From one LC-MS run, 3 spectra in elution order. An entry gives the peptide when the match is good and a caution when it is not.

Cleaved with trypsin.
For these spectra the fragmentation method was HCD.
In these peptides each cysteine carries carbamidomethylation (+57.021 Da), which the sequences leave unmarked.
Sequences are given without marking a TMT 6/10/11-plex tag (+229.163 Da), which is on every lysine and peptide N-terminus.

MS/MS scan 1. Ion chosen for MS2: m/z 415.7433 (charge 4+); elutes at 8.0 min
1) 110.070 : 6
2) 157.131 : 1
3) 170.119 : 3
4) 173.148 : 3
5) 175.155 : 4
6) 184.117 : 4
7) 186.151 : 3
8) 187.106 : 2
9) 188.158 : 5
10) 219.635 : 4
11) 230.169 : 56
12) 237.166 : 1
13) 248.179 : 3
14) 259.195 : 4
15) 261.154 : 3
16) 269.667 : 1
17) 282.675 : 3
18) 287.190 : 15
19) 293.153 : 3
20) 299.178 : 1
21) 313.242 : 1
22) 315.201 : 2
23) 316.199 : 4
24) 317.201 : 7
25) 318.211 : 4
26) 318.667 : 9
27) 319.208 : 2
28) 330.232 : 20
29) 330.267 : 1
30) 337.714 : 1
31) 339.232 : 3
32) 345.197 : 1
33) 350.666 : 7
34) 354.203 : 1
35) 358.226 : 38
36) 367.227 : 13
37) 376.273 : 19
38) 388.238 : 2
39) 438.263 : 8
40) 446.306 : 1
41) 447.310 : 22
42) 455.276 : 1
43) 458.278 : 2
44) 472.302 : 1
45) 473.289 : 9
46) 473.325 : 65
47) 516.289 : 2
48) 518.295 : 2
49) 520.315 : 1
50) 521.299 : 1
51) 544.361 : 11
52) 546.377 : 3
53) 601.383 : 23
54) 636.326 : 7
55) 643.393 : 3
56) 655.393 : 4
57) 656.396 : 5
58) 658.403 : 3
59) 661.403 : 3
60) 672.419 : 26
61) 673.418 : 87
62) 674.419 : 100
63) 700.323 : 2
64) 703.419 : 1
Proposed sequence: SIQASVDVSAPK
Certainty: speculative, 30%
Could also be: none of these [fair, 70%]
Measured neutral mass: 1658.944 Da
Annotated peaks: 473.325 -> y2, 230.169 -> whole tag, 376.273 -> y1, 544.361 -> y3, 317.201 -> b1, 316.199 -> y4++, 237.166 -> y2++

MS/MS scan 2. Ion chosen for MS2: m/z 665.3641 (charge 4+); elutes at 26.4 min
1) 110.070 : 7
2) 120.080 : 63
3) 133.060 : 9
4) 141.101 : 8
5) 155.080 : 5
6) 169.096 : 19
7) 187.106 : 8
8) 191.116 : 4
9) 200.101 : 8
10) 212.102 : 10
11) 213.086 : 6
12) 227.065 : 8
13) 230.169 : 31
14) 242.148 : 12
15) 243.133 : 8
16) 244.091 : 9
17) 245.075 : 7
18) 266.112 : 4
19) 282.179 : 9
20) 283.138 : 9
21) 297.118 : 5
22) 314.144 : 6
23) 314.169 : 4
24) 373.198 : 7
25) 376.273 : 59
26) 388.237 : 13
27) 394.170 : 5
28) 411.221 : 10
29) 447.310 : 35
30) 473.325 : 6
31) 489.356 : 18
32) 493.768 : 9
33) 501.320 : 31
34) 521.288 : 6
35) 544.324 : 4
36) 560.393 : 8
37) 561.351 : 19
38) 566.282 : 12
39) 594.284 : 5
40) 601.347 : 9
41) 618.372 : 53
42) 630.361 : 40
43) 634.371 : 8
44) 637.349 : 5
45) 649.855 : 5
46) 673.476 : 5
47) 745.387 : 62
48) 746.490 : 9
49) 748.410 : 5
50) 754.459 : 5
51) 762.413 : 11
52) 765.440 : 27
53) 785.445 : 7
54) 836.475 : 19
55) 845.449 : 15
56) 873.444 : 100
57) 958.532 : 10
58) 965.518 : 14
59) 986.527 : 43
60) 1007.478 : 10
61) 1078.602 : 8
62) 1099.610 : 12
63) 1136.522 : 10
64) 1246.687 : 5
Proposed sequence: GTLEDQIIQANPALEAFGNAK
Certainty: firm, 99%
Formula: C112[13C]8H194N28[15N]2O37
Measured neutral mass: 2657.427 Da
Annotated peaks: 873.444 -> b6, 120.080 -> immonium F, 745.387 -> b5, 376.273 -> y1, 618.372 -> y4, 986.527 -> b7, 630.361 -> b4, 447.310 -> y2, 501.320 -> b3, 230.169 -> whole tag, 765.440 -> y5, 561.351 -> y3, 169.096 -> internal PA, 836.475 -> y6, 845.449 -> a6, 965.518 -> y7, 388.237 -> b2, 1099.610 -> b8, 242.148 -> internal QI, 212.102 -> internal NP, 411.221 -> internal PALE, 958.532 -> a7, 244.091 -> internal DQ, 282.179 -> internal PAL, 601.347 -> y4-NH3, 283.138 -> internal ANP, 243.133 -> internal LE, 1078.602 -> y8, 141.101 -> internal PA-CO, 227.065 -> internal ED-H2O, 200.101 -> internal QA, 245.075 -> internal ED, 314.144 -> internal QAN, 473.325 -> a3, 1246.687 -> y10, 748.410 -> y5-NH3, 314.169 -> internal ALE, 544.324 -> y3-NH3

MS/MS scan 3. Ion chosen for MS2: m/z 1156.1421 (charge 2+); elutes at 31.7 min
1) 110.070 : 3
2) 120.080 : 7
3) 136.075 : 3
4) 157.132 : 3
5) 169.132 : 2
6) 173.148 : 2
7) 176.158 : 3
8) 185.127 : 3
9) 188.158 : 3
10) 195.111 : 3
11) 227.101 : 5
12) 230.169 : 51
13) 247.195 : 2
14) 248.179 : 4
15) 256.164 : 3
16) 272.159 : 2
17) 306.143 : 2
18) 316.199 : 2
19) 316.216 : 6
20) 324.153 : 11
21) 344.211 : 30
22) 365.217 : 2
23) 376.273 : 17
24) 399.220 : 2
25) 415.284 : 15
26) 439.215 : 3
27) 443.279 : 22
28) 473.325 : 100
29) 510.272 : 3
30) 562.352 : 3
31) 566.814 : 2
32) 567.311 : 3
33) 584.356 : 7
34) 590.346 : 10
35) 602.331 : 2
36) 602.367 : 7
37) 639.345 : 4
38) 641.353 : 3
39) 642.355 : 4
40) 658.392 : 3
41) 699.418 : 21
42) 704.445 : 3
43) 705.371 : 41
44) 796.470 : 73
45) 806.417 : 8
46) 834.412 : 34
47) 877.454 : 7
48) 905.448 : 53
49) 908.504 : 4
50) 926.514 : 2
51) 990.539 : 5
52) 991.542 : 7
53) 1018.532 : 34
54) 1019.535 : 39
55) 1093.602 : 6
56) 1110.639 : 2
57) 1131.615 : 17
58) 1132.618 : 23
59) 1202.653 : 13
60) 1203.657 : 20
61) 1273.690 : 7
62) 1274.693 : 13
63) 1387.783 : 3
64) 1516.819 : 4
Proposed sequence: NVFDEAILAALEPPEPK
Certainty: firm, 99%
Formula: C101[13C]8H173N21[15N]2O31
Measured neutral mass: 2310.270 Da
Annotated peaks: 473.325 -> y2, 796.470 -> y5, 905.448 -> b6, 230.169 -> whole tag, 705.371 -> b4, 1019.535 -> b7 iso1, 1018.532 -> b7, 834.412 -> b5, 344.211 -> b1, 1132.618 -> b8 iso1, 443.279 -> b2, 699.418 -> y4, 1131.615 -> b8, 376.273 -> y1, 415.284 -> a2, 1202.653 -> b9, 324.153 -> internal EPP, 590.346 -> b3, 806.417 -> a5, 602.367 -> y3, 877.454 -> a6, 1273.690 -> b10, 120.080 -> immonium F, 584.356 -> y3-H2O, 316.216 -> a1, 990.539 -> a7, 227.101 -> internal EP, 562.352 -> a3, 185.127 -> internal AI, 157.132 -> internal AI-CO, 195.111 -> internal PP, 256.164 -> internal LAA, 306.143 -> internal EPP-H2O